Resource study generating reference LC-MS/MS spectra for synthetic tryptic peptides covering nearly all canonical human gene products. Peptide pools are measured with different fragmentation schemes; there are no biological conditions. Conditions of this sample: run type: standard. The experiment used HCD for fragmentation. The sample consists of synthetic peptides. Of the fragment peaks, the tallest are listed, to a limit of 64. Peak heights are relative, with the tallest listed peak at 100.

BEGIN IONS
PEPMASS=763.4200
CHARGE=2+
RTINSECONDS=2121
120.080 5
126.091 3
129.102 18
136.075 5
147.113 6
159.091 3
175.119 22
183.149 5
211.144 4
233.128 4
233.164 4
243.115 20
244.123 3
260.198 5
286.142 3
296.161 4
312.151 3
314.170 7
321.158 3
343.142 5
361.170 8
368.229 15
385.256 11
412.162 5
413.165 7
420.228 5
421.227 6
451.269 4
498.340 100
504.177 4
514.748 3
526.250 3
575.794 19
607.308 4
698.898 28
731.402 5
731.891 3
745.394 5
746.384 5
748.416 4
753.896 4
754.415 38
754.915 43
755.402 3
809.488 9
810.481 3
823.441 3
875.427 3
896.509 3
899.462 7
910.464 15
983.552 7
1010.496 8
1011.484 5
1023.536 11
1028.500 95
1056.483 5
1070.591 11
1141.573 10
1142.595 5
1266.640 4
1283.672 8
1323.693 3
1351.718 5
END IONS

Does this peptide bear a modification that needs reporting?
No, none to report.

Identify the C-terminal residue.
Arginine (R).

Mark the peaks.
m/z 175.119: y1 +R
m/z 385.256: y3 +PL
m/z 498.340: y4 +L
m/z 809.488: y7 +PVD
m/z 896.509: y8 +S
m/z 983.552: y9 +S
m/z 1070.591: y10 +S
m/z 698.898: y13^2 +GLR
m/z 1028.500: b10
m/z 514.748: b10^2
m/z 1141.573: b11 +L
m/z 1351.718: b13 +PL
m/z 368.229: y3-17
m/z 1010.496: b10-18
m/z 1011.484: b10-17
m/z 754.415: parent-18^2
m/z 754.915: parent-17^2
m/z 183.149: int LP-28
m/z 211.144: int LP

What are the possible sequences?
EGLRSSSPVDLPLR - almost certain, 99%

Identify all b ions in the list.
b10, b11 and b13.

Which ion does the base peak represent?
It is y4 at m/z 498.340: the last 4 residues (LPLR), charge 1+.

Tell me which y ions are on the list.
y1, y3, y4, y7, y8, y9, y10 and y13.

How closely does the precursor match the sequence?
We calculate m/z 763.4203, so the error is -0.4 ppm.